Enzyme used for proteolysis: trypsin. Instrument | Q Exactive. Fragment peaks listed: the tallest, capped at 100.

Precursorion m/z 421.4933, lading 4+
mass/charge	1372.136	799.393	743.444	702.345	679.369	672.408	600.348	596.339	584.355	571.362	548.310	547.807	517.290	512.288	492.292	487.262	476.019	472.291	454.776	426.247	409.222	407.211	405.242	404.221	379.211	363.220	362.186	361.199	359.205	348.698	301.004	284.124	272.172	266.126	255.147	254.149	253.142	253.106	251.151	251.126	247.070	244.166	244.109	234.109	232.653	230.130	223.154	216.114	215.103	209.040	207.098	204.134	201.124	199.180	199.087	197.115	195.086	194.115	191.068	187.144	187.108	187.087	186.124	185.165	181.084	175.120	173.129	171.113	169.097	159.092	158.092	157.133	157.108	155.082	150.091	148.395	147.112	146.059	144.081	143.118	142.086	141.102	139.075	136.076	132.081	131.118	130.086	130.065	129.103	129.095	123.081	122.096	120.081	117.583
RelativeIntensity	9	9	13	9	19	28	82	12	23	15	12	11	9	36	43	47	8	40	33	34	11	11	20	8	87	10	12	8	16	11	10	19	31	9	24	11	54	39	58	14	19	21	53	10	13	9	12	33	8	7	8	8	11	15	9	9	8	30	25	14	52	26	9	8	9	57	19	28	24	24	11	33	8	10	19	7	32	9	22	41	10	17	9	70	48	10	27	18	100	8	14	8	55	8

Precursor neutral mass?
It is 1681.944 Da, since (m/z − 1.00728) × 4 gives that value.

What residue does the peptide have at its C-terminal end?
It is arginine (R).

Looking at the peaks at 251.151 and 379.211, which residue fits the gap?
Difference 128.060, in line with glutamine (Q) (residue mass 128.059).

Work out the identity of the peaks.
ion	m/z
y1 +R	175.12
y2 +P	272.17
y4 +PG	426.25
y6^2 +NR	348.70
y7^2 +L	405.24
y8^2 +V	454.78
y9^2 +D	512.29
y10^2 +A	547.81
y11^2 +P	596.34
b2 +LH	251.15
b3 +Q	379.21
b4 +I	492.29
y1-18	157.11
y1-17	158.09
y2-17	255.15
y4-17	409.22
y6-17	679.37
b3-18	361.20
b3-17	362.19
a2	223.15
internal PAD	284.12
y10^2+i	548.31

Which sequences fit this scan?
LHQIPADVLNRPGPR (prob. 0.99)

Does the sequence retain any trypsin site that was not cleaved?
No missed cleavages.

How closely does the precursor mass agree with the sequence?
A theoretical m/z of 421.4917 puts the error at +3.8 ppm.